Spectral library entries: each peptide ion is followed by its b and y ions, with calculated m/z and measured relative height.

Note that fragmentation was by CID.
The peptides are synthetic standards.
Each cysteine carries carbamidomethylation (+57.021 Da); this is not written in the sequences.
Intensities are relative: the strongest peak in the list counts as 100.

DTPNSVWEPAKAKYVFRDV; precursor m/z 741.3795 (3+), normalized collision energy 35
635.351 (4) [y5]
647.369 (26) [y11++]
648.815 (4) [b12++]
711.891 (4) [y12++]
712.862 (7) [b13++]
798.414 (15) [y6]
804.930 (100) [y13++]
854.464 (26) [y14++]
897.981 (33) [y15++]
955.002 (22) [y16++]
995.513 (4) [b17++]
1003.528 (67) [y17++]

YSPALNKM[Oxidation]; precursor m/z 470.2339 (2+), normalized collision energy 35
166.053 (1) [y1]
251.103 (13) [b2]
345.186 (100) [y6++]
388.702 (2) [y7++]
408.191 (3) [y3]
419.193 (2) [b4]
521.275 (3) [y4]
532.277 (2) [b5]
592.312 (2) [y5]
689.365 (29) [y6]
774.414 (2) [b7]

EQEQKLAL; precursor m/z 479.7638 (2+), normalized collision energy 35
203.139 (53) [y2]
222.663 (5) [y4++]
258.108 (14) [b2]
316.223 (14) [y3]
351.213 (9) [y6++]
378.698 (9) [b6++]
387.151 (7) [b3]
414.217 (100) [b7++]
415.243 (37) [y7++]
444.318 (60) [y4]
515.210 (5) [b4]
572.377 (26) [y5]
643.305 (5) [b5]
701.419 (33) [y6]
756.389 (19) [b6]
827.426 (30) [b7]

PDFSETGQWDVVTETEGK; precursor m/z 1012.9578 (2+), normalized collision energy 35
333.177 (3) [y3]
360.155 (4) [b3]
434.225 (17) [y4]
447.187 (3) [b4]
563.267 (9) [y5]
576.230 (11) [b5]
646.312 (5) [y11++]
664.315 (62) [y6]
677.278 (8) [b6]
734.299 (3) [b7]
763.383 (50) [y7]
862.358 (50) [b8]
906.918 (15) [y16++]
977.479 (50) [y9]
1048.437 (15) [b9]
1163.558 (100) [y10]
1262.532 (24) [b11]
1291.616 (17) [y11]
1348.638 (62) [y12]
1361.601 (41) [b12]
1449.686 (60) [y13]
1462.649 (7) [b13]
1578.728 (14) [y14]
1591.691 (15) [b14]
1665.760 (16) [y15]
1692.739 (5) [b15]
1812.829 (4) [y16]
1821.781 (10) [b16]
1878.803 (3) [b17]

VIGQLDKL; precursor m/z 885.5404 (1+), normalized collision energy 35
260.197 (3) [y2]
270.181 (2) [b3]
375.224 (8) [y3]
398.240 (31) [b4]
488.308 (25) [y4]
511.324 (35) [b5]
616.366 (7) [y5]
626.351 (78) [b6]
673.388 (100) [y6]
754.446 (71) [b7]
786.472 (13) [y7]

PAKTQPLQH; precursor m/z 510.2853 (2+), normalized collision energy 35
156.077 (18) [y1]
169.097 (3) [b2]
199.624 (3) [b4++]
247.640 (2) [y4++]
284.135 (5) [y2]
297.192 (16) [b3]
312.179 (2) [b6++]
362.193 (2) [y6++]
368.721 (1) [b7++]
397.219 (4) [y3]
398.240 (13) [b4]
426.240 (38) [y7++]
432.751 (9) [b8++]
461.759 (21) [y8++]
494.272 (100) [y4]
526.298 (23) [b5]
622.331 (31) [y5]
623.351 (9) [b6]
723.378 (32) [y6]
736.435 (9) [b7]
851.473 (12) [y7]
864.494 (38) [b8]
922.510 (2) [y8]

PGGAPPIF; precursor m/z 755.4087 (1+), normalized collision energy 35
376.223 (4) [y3]
380.193 (4) [b5]
473.276 (100) [y4]
544.313 (1) [y5]
590.330 (31) [b7]

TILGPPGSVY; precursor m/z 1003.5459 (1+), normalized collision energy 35
522.256 (7) [y5]
619.309 (100) [y6]
636.372 (4) [b7]
676.330 (68) [y7]
723.404 (16) [b8]
789.414 (42) [y8]
822.472 (38) [b9]

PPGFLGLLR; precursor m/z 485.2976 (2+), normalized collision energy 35
175.119 (3) [y1]
195.113 (1) [b2]
288.203 (1) [y2]
399.203 (3) [b4]
401.287 (1) [y3]
436.771 (100) [y8++]
458.309 (17) [y4]
512.287 (2) [b5]
571.393 (13) [y5]
682.392 (3) [b7]
718.461 (7) [y6]
775.482 (21) [y7]
795.476 (5) [b8]
872.535 (34) [y8]

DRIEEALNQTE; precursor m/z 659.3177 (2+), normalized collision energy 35
249.108 (16) [y2]
272.135 (6) [b2]
322.156 (2) [b5++]
357.674 (3) [b6++]
377.167 (7) [y3]
385.219 (5) [b3]
414.217 (8) [b7++]
471.238 (5) [b8++]
491.210 (51) [y4]
514.262 (16) [b4]
535.267 (16) [b9++]
585.791 (91) [b10++]
601.804 (24) [y10++]
604.294 (18) [y5]
643.305 (29) [b5]
675.331 (18) [y6]
714.342 (24) [b6]
804.373 (14) [y7]
827.426 (100) [b7]
933.416 (6) [y8]
941.469 (27) [b8]
1046.500 (8) [y9]
1069.527 (44) [b9]
1170.575 (8) [b10]